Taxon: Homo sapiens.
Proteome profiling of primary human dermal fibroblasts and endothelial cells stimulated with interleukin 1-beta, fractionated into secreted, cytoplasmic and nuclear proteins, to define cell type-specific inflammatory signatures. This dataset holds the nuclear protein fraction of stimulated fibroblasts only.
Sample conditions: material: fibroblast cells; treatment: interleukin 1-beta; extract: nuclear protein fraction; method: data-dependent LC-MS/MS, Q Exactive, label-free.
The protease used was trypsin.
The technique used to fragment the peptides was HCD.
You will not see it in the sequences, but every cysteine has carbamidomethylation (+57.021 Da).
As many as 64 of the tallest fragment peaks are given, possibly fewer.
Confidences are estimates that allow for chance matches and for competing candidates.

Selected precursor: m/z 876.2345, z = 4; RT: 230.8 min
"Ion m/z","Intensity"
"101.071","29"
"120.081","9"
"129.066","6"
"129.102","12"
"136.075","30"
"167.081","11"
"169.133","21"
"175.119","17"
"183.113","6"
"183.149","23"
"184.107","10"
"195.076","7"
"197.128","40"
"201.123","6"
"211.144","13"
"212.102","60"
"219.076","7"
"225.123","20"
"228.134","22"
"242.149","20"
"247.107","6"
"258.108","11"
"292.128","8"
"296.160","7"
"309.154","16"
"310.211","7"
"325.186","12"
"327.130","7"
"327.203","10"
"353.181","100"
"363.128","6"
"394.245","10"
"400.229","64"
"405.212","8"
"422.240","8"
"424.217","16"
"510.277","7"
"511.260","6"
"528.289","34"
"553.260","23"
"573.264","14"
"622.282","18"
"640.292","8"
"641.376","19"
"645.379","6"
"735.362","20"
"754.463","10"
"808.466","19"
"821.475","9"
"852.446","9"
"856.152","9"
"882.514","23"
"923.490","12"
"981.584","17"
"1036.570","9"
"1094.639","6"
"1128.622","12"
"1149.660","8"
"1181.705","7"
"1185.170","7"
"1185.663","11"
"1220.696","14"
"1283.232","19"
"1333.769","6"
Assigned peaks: 101.071 (immonium Q), 136.075 (immonium Y), 175.119 (y1), 197.128 (a2), 225.123 (b2), 258.108 (GAE internal), 309.154 (PNP internal), 310.211 (LPV internal), 325.186 (a3), 353.181 (b3), 405.212 (LQY internal), 422.240 (PNPL internal), 510.277 (y8-17(2+)), 808.466 (y6), 923.490 (y7), 1036.570 (y8), 1128.622 (y20(2+)), 1149.660 (y9), 1185.170 (y21(2+)), 1185.663 (y21(2+) 13C), 1220.696 (y10), 1283.232 (y23(2+)), 1333.769 (y11)
Peptide: [Gln->pyro-Glu]-QLQYPNPLPVLSGAELEKAHLALIDYLTQKR (probable, 90%)
PTMs: cyclisation to pyroglutamate on the N-terminus
Formula: C161H257N41O46
Theoretical neutral mass: 3500.9031 Da
Precursor mass error: +1.6 ppm
From protein: Vam6/Vps39-like protein (VPS39, Q96JC1)
Location: 394-424
Protein's organism: Homo sapiens
Observed mass: 3500.909 Da
Order taken from the database: Q1-L2, Y4-L8, P9-V10, S12-H20, Y26-K30